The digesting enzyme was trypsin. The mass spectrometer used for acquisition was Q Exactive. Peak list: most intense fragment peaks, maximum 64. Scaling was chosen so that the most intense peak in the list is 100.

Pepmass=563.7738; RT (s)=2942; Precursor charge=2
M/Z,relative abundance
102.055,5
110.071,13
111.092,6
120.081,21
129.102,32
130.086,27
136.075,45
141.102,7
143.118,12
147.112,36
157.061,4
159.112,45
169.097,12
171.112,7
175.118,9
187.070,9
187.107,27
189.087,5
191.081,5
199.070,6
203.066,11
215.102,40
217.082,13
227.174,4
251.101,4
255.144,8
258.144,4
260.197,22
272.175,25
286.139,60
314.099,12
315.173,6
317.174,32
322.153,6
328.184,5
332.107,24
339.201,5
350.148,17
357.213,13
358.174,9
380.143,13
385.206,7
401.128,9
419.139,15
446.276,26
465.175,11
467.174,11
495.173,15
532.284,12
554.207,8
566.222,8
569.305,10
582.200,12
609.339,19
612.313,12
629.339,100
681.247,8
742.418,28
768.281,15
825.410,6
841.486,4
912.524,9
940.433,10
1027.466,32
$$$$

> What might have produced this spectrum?
VSDTDYWIK (99%)

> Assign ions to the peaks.
159.11 -> a2, 136.08 -> immonium Y, 147.11 -> y1, 1027.47 -> y8, 129.10 -> y1-18, 187.11 -> b2, 130.09 -> y1-17, 446.28 -> y3, 332.11 -> internal DTD, 260.20 -> y2, 609.34 -> y4, 495.17 -> internal DTDY, 419.14 -> internal SDTD, 380.14 -> internal TDY, 169.10 -> b2-18, 314.10 -> internal DTD-18, 465.18 -> internal DYW, 940.43 -> y7, 566.22 -> internal TDYW, 825.41 -> y6

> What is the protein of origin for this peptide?
Ferritin/DPS domain-containing protein (HMPREF9195_00594, A0AA87NTL7, Treponema medium), residues 98 to 106.